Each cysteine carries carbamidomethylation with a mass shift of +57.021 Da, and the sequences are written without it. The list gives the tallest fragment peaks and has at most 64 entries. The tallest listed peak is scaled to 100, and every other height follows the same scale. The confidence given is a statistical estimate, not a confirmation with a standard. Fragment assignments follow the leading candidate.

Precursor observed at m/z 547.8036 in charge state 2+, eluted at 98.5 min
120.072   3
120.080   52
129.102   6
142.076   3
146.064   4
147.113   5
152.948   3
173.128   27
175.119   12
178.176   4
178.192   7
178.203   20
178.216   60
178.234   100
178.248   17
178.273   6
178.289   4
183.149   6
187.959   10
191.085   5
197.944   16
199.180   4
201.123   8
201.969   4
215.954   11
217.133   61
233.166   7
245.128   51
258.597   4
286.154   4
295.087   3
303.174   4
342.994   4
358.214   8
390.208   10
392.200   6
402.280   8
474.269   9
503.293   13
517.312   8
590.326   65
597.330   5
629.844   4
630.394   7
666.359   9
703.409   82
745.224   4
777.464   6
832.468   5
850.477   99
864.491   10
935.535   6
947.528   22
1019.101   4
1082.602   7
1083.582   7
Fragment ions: imm. F at 120.08; int LS-CO at 173.13; y1 at 175.12; int LS at 201.12; a2 at 217.13; b2 at 245.13; y2-NH3 at 286.15; y2 at 303.17; int PFL at 358.21; y3 at 390.21; b3 at 392.20; y8^2+ at 474.27; y4 at 503.29; y5 at 590.33; y6 at 703.41; y7-H2O at 832.47; y7 at 850.48; y8 at 947.53
Best candidate: FPFLSLSQR
ID confidence: near certain, 99%
Modified residues: none
Mass error: +0.6 ppm
Explained intensity: 57%
Backbone bonds with an ion: 8 of 8
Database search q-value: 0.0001
Observed mass: 1093.593 Da
Residues whose order the peaks leave open: none

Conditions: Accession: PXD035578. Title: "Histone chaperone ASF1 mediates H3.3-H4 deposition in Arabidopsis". Taxonomy: Arabidopsis thaliana. Recorded for this sample: strain: Col-0; method: IP-MS, 140 min gradient, Orbitrap. The protease here was trypsin. Fragmentation was done with HCD.